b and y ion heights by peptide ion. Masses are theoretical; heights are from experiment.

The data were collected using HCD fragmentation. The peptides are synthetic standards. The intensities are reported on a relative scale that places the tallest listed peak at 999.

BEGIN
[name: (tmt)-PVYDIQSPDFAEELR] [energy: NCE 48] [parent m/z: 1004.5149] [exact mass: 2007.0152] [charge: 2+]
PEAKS
175.119   999 [y(1)]
288.203   719 [y(2)]
327.223   110 [b(1)]
417.246   150 [y(3)]
426.291   490 [b(2)]
546.288   50 [y(4)]
589.355   130 [b(3)]
617.325   50 [y(5)]
704.382   779 [b(4)]
764.394   250 [y(6)]
817.466   90 [b(5)]
945.524   50 [b(6)]
976.473   30 [y(8)]
1032.556   20 [b(7)]
1063.505   10 [y(9)]
1304.648   10 [y(11)]
END

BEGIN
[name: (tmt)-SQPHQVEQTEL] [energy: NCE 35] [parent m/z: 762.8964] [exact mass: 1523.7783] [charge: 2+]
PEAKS
132.102   10 [y(1)]
261.145   10 [y(2)]
317.202   50 [b(1)]
362.192   30 [y(3)]
404.219   999 [b(5)++]
445.261   330 [b(2)]
453.753   390 [b(6)++]
518.275   500 [b(7)++]
542.314   30 [b(3)]
582.304   250 [b(8)++]
632.828   50 [b(9)++]
679.372   350 [b(4)]
697.349   40 [b(10)++]
807.431   250 [b(5)]
906.500   120 [b(6)]
1035.542   110 [b(7)]
1163.601   20 [b(8)]
END

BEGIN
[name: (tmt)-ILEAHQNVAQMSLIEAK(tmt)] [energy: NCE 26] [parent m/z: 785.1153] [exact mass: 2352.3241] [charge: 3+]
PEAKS
343.254   50 [b(1)]
376.276   300 [y(1)]
397.242   70 [b(5)++]
447.313   470 [y(2)]
456.338   20 [b(2)]
461.271   300 [b(6)++]
518.293   719 [b(7)++]
567.827   839 [b(8)++]
576.355   869 [y(3)]
585.381   130 [b(3)]
603.346   669 [b(9)++]
656.418   120 [b(4)]
667.375   999 [b(10)++]
689.440   869 [y(4)]
732.895   470 [b(11)++]
776.411   420 [b(12)++]
780.935   20 [y(12)++]
793.477   170 [b(5)]
802.524   300 [y(5)]
832.953   220 [b(13)++]
849.464   20 [y(13)++]
884.982   30 [y(14)++]
889.556   619 [y(6)]
921.536   60 [b(6)]
954.017   140 [b(15)++]
989.535   40 [b(16)++]
1020.596   330 [y(7)]
1035.578   30 [b(7)]
1134.647   50 [b(8)]
1148.655   190 [y(8)]
1205.684   60 [b(9)]
1219.692   260 [y(9)]
1318.760   40 [y(10)]
1333.743   20 [b(10)]
1432.803   40 [y(11)]
END

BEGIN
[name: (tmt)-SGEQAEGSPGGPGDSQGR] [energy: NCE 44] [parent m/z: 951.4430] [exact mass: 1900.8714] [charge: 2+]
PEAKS
175.119   220 [y(1)]
232.140   90 [y(2)]
317.202   180 [b(1)]
360.199   70 [y(3)]
374.224   130 [b(2)]
447.231   999 [y(4)]
503.266   430 [b(3)]
562.258   30 [y(5)]
631.325   380 [b(4)]
702.362   190 [b(5)]
716.332   90 [y(7)]
773.354   80 [y(8)]
830.375   50 [y(9)]
831.405   190 [b(6)]
888.426   180 [b(7)]
927.428   190 [y(10)]
975.458   140 [b(8)]
1014.460   30 [y(11)]
1071.481   160 [y(12)]
1129.532   30 [b(10)]
1186.554   30 [b(11)]
1200.524   40 [y(13)]
1271.561   50 [y(14)]
1399.620   20 [y(15)]
1585.684   20 [y(17)]
1727.767   30 [b(17)]
END

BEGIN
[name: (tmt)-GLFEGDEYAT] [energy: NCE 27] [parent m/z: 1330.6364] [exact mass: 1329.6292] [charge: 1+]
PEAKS
287.192   40 [b(1)]
400.276   150 [b(2)]
547.344   220 [b(3)]
676.387   440 [b(4)]
733.408   110 [b(5)]
848.435   909 [b(6)]
931.368   20 [y(8)]
977.478   689 [b(7)]
1140.541   879 [b(8)]
1211.578   999 [b(9)]
END

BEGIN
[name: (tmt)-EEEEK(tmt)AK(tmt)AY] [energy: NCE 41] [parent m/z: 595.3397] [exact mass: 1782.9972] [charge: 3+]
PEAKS
182.081   150 [y(1)]
359.213   919 [b(1)]
488.255   749 [b(2)]
519.839   260 [y(5)++]
552.303   430 [b(5)++]
584.361   280 [y(6)++]
587.821   370 [b(6)++]
610.376   739 [y(3)]
617.298   869 [b(3)]
648.882   280 [y(7)++]
681.413   849 [y(4)]
713.403   589 [y(8)++]
746.341   999 [b(4)]
1103.599   110 [b(5)]
END

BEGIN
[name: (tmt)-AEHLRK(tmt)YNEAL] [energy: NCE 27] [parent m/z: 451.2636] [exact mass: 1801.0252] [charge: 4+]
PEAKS
132.102   140 [y(1)]
203.139   30 [y(2)]
430.250   20 [b(2)]
452.943   10 [b(7)+++]
490.958   180 [b(8)+++]
533.972   999 [b(9)+++]
557.651   849 [b(10)+++]
END

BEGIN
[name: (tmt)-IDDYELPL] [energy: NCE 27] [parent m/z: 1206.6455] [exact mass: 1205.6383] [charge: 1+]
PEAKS
229.155   20 [y(2)]
343.254   50 [b(1)]
458.281   90 [b(2)]
573.308   230 [b(3)]
736.371   80 [b(4)]
865.414   529 [b(5)]
978.498   999 [b(6)]
1075.551   30 [b(7)]
END

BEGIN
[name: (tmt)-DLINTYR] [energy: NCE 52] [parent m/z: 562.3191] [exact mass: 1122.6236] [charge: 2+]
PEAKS
175.119   500 [y(1)]
338.182   100 [y(2)]
345.197   999 [b(1)]
439.230   40 [y(3)]
458.281   779 [b(2)]
553.273   40 [y(4)]
571.365   270 [b(3)]
666.357   20 [y(5)]
685.408   180 [b(4)]
779.441   90 [y(6)]
END

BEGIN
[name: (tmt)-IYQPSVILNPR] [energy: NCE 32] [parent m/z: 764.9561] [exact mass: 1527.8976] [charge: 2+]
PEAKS
175.119   50 [y(1)]
272.172   150 [y(2)]
343.254   519 [b(1)]
386.215   40 [y(3)]
448.272   20 [y(8)++]
499.299   50 [y(4)]
506.318   370 [b(2)]
612.383   70 [y(5)]
634.376   689 [b(3)]
711.451   30 [y(6)]
798.483   60 [y(7)]
818.461   90 [b(5)]
895.536   999 [y(8)]
917.529   290 [b(6)]
1023.595   300 [y(9)]
1030.613   210 [b(7)]
1143.698   120 [b(8)]
1186.658   849 [y(10)]
1257.740   170 [b(9)]
END

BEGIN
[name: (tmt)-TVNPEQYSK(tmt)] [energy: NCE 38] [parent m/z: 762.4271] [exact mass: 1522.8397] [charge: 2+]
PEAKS
331.218   999 [b(1)]
376.276   390 [y(1)]
430.286   659 [b(2)]
463.308   500 [y(2)]
490.766   60 [y(6)++]
544.329   949 [b(3)]
626.371   340 [y(3)]
641.382   40 [b(4)]
754.430   400 [y(4)]
770.425   200 [b(5)]
883.472   70 [y(5)]
898.483   160 [b(6)]
980.525   609 [y(6)]
1061.547   80 [b(7)]
1094.568   230 [y(7)]
1148.578   40 [b(8)]
1193.636   110 [y(8)]
END

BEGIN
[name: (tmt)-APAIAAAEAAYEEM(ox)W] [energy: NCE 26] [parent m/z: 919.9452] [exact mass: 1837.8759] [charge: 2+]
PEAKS
205.097   236 [y(1)]
301.207   194 [b(1)]
352.133   999 [y(2)]
469.297   69 [b(3)]
481.175   250 [y(3)]
582.381   250 [b(4)]
610.218   125 [y(4)]
653.418   236 [b(5)]
724.456   319 [b(6)]
773.281   250 [y(5)]
795.493   347 [b(7)]
844.318   83 [y(6)]
915.355   55 [y(7)]
924.535   458 [b(8)]
995.572   555 [b(9)]
1044.398   14 [y(8)]
1066.609   901 [b(10)]
1229.673   361 [b(11)]
1358.715   236 [b(12)]
1487.758   194 [b(13)]
END